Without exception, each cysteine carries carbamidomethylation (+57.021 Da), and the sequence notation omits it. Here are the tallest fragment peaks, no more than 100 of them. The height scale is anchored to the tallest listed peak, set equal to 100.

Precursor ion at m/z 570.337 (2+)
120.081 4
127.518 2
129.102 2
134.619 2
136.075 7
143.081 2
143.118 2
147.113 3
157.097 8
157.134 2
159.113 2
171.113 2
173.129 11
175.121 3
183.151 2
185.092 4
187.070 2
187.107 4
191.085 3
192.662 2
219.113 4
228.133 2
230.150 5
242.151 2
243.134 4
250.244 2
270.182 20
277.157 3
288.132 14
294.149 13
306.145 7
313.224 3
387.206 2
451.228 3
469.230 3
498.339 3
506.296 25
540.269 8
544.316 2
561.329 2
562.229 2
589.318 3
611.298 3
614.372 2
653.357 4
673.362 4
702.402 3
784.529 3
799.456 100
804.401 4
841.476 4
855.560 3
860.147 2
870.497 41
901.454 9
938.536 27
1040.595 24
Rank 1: VGIAPLEEALK
Conf.: 99%
PTMs: none
Formula: C52H90N12O16
Calculated mass: 1138.6598 Da
Explained intensity: 53%
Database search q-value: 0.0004
Protein match: DNA repair protein RAD50 (LOC113498435, A0A7E5W0S4)
Residues: 912-922
Species: Trichoplusia ni
Measured neutral mass: 1138.659 Da
What each peak is:
a2+ 129.102
internal GI-CO 143.118
y1+ 147.113
b2+ 157.097
internal GI 171.113
internal GIA 242.151
internal LE 243.134
b3+ 270.182
y3-H2O+ 313.224
internal PLEE 469.230
internal PLEEA 540.269
precursor-H2O++ 561.329
y5+ 589.318
y6+ 702.402
y7+ 799.456
y8+ 870.497
y10+ 1040.595

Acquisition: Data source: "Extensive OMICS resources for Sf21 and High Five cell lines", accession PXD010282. Organisms in this study: Spodoptera frugiperda and Trichoplusia ni. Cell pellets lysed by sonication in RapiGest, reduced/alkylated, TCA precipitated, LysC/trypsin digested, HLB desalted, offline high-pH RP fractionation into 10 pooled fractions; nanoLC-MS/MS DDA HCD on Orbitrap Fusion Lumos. Experimental condition: strain: High Five; material: cells; extract: tryptic peptides, high pH reversed-phase prefractionated; method: MaxQuant Andromeda peak list, HCD FTMS. Cleavage enzyme: trypsin. Processing: isotope clusters collapsed and converted to charge 1; other peaks left as measured.